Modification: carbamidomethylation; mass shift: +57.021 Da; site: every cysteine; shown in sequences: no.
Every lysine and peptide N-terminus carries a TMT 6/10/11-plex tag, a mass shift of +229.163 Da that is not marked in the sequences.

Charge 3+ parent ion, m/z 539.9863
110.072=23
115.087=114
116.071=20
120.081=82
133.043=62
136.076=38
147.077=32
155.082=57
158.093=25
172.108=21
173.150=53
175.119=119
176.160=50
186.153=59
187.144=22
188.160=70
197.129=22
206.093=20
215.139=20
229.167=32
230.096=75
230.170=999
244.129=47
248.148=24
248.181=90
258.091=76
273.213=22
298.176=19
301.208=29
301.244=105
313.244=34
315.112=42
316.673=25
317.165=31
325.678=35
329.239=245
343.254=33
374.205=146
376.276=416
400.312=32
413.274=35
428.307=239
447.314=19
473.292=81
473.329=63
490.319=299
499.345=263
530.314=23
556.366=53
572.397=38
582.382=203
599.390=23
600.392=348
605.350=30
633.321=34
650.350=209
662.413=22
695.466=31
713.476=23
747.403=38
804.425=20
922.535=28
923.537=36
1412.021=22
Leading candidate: VVATITGPCNK (firm)
Monoisotopic mass: 1616.9326 Da
Mass error: +2.8 ppm
Share of listed intensity explained: 75%
Cleavages seen: 10 of 10
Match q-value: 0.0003
Measured neutral mass: 1616.937 Da
Order taken from the database: none
Identified fragments: 376.276 y1, 490.319 y2, 650.350 y3, 325.678 y3²⁺, 747.403 y4, 374.205 y4²⁺, 804.425 y5, 329.239 b1, 428.307 b2, 499.345 b3, 600.392 b4, 713.476 b5, 473.292 y2-NH3, 633.321 y3-NH3, 317.165 y3-NH3²⁺, 582.382 b4-H2O, 695.466 b5-H2O, 301.244 a1, 400.312 a2, 572.397 a4, 155.082 int GP, 187.144 int TI-CO, 197.129 int TI-H2O, 215.139 int TI, 230.096 int PC-CO, 258.091 int PC, 315.112 int GPC, 133.043 imm. C(cam), 230.170 tag ion

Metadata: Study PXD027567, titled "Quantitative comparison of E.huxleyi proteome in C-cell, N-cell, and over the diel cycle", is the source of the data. Species sampled: Emiliania huxleyi. Proteolysis: trypsin. Recorded with HCD fragmentation (instrument: Q Exactive HF).